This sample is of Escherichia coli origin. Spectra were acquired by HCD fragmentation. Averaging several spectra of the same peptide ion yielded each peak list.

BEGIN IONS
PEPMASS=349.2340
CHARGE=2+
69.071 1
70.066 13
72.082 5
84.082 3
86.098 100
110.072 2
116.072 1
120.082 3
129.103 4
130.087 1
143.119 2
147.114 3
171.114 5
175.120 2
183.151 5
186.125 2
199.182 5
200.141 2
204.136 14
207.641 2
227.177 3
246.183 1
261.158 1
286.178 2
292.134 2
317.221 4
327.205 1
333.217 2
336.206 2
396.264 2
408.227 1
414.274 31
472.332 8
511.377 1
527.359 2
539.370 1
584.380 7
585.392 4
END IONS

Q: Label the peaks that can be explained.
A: imm. P (70.066); imm. K-NH3 (84.082); imm. L/I (86.098); y1-H2O (129.103); y1-NH3 (130.087); a2 (143.119); y1 (147.114); b2 (171.114); y2-H2O (186.125); y2 (204.136); y4++ (207.641); y3 (317.221); y4-H2O (396.264); y4 (414.274); y5 (527.359); y6 (584.380); y6 isotope (585.392)

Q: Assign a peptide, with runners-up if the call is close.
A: LGIPLGK
Confidence: 99%

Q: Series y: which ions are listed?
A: y1, y2, y3, y4, y5 and y6.

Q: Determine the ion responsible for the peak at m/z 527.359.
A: m/z: 527.359 | Ion: y5 | Description: the last 5 residues (IPLGK), charge 1+

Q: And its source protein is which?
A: 2,3-dihydro-2,3-dihydroxybenzoate dehydrogenase (entA, P15047), residues 205 to 211.